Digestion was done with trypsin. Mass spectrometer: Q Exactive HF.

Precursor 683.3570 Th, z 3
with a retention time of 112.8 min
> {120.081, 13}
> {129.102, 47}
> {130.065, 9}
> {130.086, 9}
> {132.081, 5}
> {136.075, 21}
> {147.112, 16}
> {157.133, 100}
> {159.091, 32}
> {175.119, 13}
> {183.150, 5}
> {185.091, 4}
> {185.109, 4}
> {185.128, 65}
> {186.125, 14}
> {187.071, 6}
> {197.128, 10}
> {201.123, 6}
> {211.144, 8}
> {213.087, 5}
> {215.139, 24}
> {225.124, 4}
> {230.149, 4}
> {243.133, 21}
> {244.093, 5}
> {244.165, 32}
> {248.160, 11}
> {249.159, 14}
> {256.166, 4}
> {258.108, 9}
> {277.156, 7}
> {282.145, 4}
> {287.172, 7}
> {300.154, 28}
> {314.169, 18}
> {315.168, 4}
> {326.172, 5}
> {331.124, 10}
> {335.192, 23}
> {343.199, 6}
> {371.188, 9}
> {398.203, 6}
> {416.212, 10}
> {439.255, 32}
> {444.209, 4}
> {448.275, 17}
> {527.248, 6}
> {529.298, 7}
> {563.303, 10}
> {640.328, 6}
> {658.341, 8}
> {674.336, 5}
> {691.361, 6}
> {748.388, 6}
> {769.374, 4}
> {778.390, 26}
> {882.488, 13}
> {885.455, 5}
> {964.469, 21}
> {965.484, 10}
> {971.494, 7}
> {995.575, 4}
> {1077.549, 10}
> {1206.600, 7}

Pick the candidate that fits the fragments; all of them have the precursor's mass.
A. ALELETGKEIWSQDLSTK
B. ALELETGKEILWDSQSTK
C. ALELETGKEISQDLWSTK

Result: A, ALELETGKEIWSQDLSTK. The b and y ions that match come to 13 for A, 9 for B and 9 for C.

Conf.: 99%
Labelled peaks: y1-H2O 129.102; y1-NH3 130.086; y1 147.112; a2 157.133; imm(W) 159.091; b2 185.128; GK internal 186.125; LS internal 201.123; LE-CO internal 215.139; LE-H2O internal 225.124; y2-H2O 230.149; LE internal 243.133; QD internal 244.093; y2 248.160; TGK internal 287.172; b3 314.169; GKE internal 315.168; SQD internal 331.124; y3 335.192; ETGK internal 416.212; SQDL internal 444.209; y4 448.275; y5 563.303; y6-NH3 674.336; y6 691.361; y7 778.390; y8 964.469; b9 971.494; y9 1077.549; y10 1206.600